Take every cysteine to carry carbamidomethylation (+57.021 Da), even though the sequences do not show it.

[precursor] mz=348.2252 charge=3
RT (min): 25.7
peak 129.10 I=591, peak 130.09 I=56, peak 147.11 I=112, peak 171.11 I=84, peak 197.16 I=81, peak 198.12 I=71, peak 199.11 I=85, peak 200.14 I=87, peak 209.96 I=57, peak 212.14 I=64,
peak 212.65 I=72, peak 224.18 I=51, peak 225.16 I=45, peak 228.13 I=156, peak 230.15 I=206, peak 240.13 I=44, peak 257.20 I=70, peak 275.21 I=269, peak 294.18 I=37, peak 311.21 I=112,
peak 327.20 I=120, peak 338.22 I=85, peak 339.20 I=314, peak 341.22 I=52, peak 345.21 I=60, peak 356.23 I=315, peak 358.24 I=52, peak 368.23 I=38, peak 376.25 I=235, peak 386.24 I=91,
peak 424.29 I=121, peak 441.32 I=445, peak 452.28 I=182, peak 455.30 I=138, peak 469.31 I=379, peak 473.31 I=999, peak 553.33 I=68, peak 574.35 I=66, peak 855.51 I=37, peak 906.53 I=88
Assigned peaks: 129.10 (y1-H2O), 130.09 (y1-NH3), 147.11 (y1), 171.11 (internal-TP-CO), 199.11 (internal-TP), 200.14 (internal-LN-CO), 212.14 (internal-TK-H2O), 224.18 (b2-H2O), 225.16 (b2-NH3), 228.13 (internal-LN), 230.15 (internal-TK), 257.20 (y2-H2O), 275.21 (y2), 327.20 (internal-PTK), 338.22 (b3-H2O), 339.20 (b3-NH3), 341.22 (internal-LNI), 356.23 (b3), 358.24 (y3-H2O), 376.25 (y3), 441.32 (a4), 452.28 (b4-NH3), 455.30 (y4-H2O), 469.31 (b4), 473.31 (y4), 553.33 (b5-NH3), 574.35 (y5)
Leading candidate: KLNITPTKK
Conf.: high
Modifications: none | Formula: C47H87N13O13 | Cleavages seen: 6 of 8 | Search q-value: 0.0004 | From protein: Transcription elongation factor SPT6 (SUPT6H, Q7KZ85) | Residues: 615-623 | Organism: Homo sapiens | Observed mass: 1041.654 Da | Order taken from the database: K1-N3

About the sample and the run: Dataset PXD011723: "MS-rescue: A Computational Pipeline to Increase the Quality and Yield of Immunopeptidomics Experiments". The sample was taken from Homo sapiens. Recorded for this sample: strain: Jurkat; material: cells; health: T-cell acute lymphoblastic leukemia; treatment: lysis with Triton X-100; dose: 0.113% (w/v); detergent concentration: high relative to critical micelle concentration; extract: HLA class I immunoprecipitation (W6/32); fraction: pooled odd fractions. Enzyme field: none; sample not digested. Spectrometer: Orbitrap Fusion Lumos.